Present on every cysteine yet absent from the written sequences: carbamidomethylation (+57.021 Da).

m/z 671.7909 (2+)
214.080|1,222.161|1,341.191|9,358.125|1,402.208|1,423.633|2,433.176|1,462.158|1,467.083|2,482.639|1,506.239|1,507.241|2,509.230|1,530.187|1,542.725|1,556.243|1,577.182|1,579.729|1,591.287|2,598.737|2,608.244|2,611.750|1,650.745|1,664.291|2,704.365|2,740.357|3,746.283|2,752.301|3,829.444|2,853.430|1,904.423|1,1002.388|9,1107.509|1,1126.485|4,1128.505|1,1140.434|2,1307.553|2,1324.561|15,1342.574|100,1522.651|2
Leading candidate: SEDCFILDHGK, carrying a sodium ion in place of a proton (+21.982 Da) at an undetermined site
ID confidence: probable
Measured neutral mass: 1341.567 Da
Annotated peaks:
m/z 341.191: y3
m/z 591.287: y5
m/z 704.365: y6
m/z 506.239: y8++
m/z 1126.485: y9
m/z 752.301: b6
m/z 1002.388: b8
m/z 598.737: b10++
m/z 1342.574: precursor

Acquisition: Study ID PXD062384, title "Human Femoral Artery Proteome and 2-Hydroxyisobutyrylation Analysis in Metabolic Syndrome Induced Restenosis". The sample comes from Homo sapiens. Protease: trypsin. Acquired on timsTOF Pro. Fragment peaks have been charge-reduced to 1+ wherever their charge could be determined.